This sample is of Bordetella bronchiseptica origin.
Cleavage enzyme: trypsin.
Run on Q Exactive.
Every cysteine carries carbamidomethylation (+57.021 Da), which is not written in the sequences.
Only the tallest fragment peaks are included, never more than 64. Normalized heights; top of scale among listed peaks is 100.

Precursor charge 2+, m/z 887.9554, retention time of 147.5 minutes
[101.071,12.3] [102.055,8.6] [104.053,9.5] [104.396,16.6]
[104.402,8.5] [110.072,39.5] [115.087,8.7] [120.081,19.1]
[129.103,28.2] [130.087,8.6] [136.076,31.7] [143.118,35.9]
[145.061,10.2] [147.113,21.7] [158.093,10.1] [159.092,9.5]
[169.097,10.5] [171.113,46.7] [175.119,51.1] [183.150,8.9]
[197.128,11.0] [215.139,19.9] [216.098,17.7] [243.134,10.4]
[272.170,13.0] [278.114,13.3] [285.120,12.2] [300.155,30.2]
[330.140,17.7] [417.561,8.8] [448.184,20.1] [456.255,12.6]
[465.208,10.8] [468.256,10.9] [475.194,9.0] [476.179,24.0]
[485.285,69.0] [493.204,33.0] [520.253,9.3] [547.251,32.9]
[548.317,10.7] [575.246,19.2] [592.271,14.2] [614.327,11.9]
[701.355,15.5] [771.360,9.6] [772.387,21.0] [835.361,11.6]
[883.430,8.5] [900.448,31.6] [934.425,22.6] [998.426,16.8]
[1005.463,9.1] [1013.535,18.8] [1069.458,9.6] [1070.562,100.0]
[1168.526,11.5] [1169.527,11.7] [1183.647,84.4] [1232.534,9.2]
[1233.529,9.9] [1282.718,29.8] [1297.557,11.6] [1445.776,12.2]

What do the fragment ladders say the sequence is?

The precursor, m/z 887.9554 with charge state 2+, has neutral mass 1773.896 Da.

In the y series, reading runs from the C-terminus and begins at water plus a proton (19.018):
y1 175.119: +156.101 = R
y? 485.285: +310.166 = an unassigned stretch
y? 614.327: +129.042 = E
y? 701.355: +87.028 = S
y? 772.387: +71.032 = A
y? 900.448: +128.061 = Q
y? 1013.535: +113.087 = L/I
y? 1070.562: +57.027 = G
y? 1183.647: +113.085 = L/I
y? 1282.718: +99.071 = V
y? 1445.776: +163.058 = Y
From the end of the y ladder to the whole peptide (MH+): 329.13 = an unassigned stretch

The b series is read from the N-terminus and starts from a proton (1.007):
b2 145.061: +144.054 = a gap that could be G + S
b3 216.098: +71.037 = A
b4 330.140: +114.042 = N
b5 493.204: +163.064 = Y
b6 592.271: +99.067 = V

From these steps alone: <gap 144.054>ANYVLGLQASE<gap 310.166>R. Each L may be isoleucine.

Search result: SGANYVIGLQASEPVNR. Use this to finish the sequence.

144.054: SG, 144.053 by calculation
310.166: PVN, 310.164 by calculation
Total: 1773.901 Da calculated, 1773.896 Da from the precursor.

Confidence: 0.99
Identified fragments: 1070.562 (y_10) | 1183.647 (y_11) | 485.285 (y_4) | 175.119 (y_1) | 493.204 (b_5) | 136.076 (immonium Y) | 900.448 (y_8) | 1282.718 (y_12) | 476.179 (b_5-NH3) | 772.387 (y_7) | 575.246 (b_6-NH3) | 1013.535 (y_9) | 216.098 (b_3) | 330.140 (b_4) | 701.355 (y_6) | 592.271 (b_6) | 278.114 (int. NY) | 101.071 (immonium Q) | 1445.776 (y_13) | 614.327 (y_5) | 197.128 (int. PV) | 468.256 (y_4-NH3) | 465.208 (a_5) | 145.061 (b_2) | 158.093 (y_1-NH3) | 475.194 (b_5-H2O) | 102.055 (immonium E) | 883.430 (y_8-NH3)
Looks chimeric with: AVELEYAYAEDTM[Oxidation]PR [z=2] - 171.113 (b_2) | 272.170 (y_2) | 300.155 (b_3) | 520.253 (y_4) | 835.361 (y_7) | 998.426 (y_8) | 1069.458 (y_9)